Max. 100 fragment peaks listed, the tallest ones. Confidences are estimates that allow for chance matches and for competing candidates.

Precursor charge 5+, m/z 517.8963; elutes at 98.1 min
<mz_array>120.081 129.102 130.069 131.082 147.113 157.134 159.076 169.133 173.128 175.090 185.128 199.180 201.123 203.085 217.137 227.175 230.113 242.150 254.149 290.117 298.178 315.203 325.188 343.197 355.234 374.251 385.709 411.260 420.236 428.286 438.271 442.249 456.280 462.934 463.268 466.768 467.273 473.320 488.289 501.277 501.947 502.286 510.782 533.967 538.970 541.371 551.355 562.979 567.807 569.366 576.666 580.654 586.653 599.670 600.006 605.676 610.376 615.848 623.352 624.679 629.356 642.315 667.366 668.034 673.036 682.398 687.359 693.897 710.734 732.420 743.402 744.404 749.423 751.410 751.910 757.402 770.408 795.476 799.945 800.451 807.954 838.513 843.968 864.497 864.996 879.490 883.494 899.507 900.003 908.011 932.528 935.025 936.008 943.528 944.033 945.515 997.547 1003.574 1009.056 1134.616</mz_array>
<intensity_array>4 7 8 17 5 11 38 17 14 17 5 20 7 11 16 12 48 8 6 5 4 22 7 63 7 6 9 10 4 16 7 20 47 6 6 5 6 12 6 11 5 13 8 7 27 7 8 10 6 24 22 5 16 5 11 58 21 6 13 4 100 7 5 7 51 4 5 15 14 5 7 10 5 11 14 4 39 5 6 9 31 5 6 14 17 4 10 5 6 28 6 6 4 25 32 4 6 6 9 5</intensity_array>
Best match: TGAIILMASLLDRPIHIC(cam)HVARK
P(correct): 99%
Alternatives: none found
Modified residues: carbamidomethylation on C18; Elemental formula: C114H197N35O29S2; Error: -0.3 ppm; Intensity explained: 77%; Bonds covered: 19 of 22; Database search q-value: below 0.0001; From protein: Beta-galactosidase (LOC113504558, A0A7E5WQU6); Species: Trichoplusia ni; Precursor neutral mass: 2584.445 Da; Order taken from the database: T1-G2, P14-I15, A21-R22
Matched peaks:
147.113 → y1
374.251 → y3
473.320 → y4
610.376 → y5
770.408 → y6
385.709 → y6++
883.494 → y7
442.249 → y7++
510.782 → y8++
615.848 → y10++
693.897 → y11++
462.934 → y11+++
751.410 → y12++
501.277 → y12+++
807.954 → y13++
538.970 → y13+++
864.497 → y14++
576.666 → y14+++
908.011 → y15++
605.676 → y15+++
943.528 → y16++
629.356 → y16+++
1009.056 → y17++
673.036 → y17+++
710.734 → y18+++
159.076 → b2
230.113 → b3
343.197 → b4
456.280 → b5
569.366 → b6
129.102 → y1-H2O
935.025 → y16-NH3++
325.188 → b4-H2O
438.271 → b5-H2O
551.355 → b6-H2O
682.398 → b7-H2O
131.082 → a2
315.203 → a4
428.286 → a5
541.371 → a6
157.134 → int. AI-CO
173.128 → int. SL-CO
175.090 → int. MA-CO
185.128 → int. AI
199.180 → int. II-CO
201.123 → int. SL
203.085 → int. MA
227.175 → int. II
242.150 → int. GAI
290.117 → int. MAS
355.234 → int. GAII
463.268 → y11+++ isotope
751.910 → y12++ isotope
864.996 → y14++ isotope
944.033 → y16++ isotope

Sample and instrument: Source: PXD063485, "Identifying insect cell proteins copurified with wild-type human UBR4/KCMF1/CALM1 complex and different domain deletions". The sample is from Trichoplusia ni. Recorded for this sample: strain: High Five cells; material: purified recombinant human UBR4/KCMF1/CALM1 complex with copurified insect proteins; extract: HisTrap affinity and size-exclusion purification. Digestion protease: trypsin. Acquisition: HCD on Orbitrap Exploris 480.